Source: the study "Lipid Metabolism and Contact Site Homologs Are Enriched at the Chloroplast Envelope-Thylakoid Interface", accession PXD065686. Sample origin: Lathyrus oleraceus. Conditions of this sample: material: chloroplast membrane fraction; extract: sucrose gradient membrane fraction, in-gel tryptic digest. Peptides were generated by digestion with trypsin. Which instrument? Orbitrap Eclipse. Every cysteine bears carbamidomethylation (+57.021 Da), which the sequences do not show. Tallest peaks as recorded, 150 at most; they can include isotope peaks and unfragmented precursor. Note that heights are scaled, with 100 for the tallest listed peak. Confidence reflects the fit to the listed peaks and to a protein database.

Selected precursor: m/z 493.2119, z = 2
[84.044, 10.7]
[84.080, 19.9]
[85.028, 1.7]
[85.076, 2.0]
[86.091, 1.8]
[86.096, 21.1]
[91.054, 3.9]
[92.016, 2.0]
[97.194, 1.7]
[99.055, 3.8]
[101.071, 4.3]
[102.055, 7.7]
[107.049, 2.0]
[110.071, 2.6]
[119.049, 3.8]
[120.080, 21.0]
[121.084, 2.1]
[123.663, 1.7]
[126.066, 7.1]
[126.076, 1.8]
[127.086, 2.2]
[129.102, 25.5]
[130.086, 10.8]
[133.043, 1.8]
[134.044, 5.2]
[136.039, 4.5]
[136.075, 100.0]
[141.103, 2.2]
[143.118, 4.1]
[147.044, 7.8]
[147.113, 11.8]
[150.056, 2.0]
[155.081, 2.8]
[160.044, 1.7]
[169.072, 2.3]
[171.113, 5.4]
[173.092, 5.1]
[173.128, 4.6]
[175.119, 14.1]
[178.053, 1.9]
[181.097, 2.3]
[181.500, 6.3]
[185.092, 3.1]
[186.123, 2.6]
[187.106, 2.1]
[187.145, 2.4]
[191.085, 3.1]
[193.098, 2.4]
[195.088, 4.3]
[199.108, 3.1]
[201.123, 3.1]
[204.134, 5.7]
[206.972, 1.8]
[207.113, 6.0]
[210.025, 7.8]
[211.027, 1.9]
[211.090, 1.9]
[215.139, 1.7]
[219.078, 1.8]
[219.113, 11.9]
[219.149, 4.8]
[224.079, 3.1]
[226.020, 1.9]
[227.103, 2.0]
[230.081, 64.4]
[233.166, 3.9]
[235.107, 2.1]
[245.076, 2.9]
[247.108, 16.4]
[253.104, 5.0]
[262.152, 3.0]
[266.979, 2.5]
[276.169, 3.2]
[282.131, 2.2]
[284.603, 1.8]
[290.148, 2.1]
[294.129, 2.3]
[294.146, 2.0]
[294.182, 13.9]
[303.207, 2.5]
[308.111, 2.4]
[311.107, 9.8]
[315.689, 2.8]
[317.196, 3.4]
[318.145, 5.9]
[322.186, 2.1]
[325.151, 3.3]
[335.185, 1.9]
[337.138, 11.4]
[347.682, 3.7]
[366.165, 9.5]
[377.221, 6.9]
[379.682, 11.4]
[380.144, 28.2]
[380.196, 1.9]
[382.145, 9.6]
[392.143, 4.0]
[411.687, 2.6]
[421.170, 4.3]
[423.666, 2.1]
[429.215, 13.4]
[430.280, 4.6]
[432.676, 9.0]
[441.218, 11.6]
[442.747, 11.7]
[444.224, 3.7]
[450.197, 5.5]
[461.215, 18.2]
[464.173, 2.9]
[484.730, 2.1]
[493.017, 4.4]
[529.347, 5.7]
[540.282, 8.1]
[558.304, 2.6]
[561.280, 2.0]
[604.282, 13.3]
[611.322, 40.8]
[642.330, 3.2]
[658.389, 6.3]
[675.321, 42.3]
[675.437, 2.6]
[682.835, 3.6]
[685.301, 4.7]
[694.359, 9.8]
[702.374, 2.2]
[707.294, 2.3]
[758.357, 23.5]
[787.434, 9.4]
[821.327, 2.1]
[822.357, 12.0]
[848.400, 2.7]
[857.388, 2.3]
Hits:
1. YM[Oxidation]AYM[Oxidation]FK (high, 99%)
PTMs: oxidation on M2 and oxidation on M5; Elemental formula: C46H64N8O12S2; Calculated mass: 984.4085 Da; Intensity explained: 44%; Source protein: Glyceraldehyde-3-phosphate dehydrogenase (KIW84_010293, A0A9D5BDK3); Protein's organism: Pisum sativum; Observed mass: 984.409 Da; Order not fixed by the main ion series: none
Marked peaks:
mz,ion
136.075,Imm-Y
675.321,y5
611.322,y5-CH4SO
129.102,y1-H2O
758.357,y6-CH4SO
120.080,Imm-F
84.080,Imm-K-NH3
461.215,parent-CH4SO++
247.108,b2-CH4SO
294.182,y2
604.282,y4
822.357,y6
147.113,y1
441.218,y3
130.086,y1-NH3
311.107,b2
382.145,b3
540.282,y4-CH4SO
377.221,y3-CH4SO
318.145,b3-CH4SO
294.129,y4-NH3++
121.084,Imm-F iso1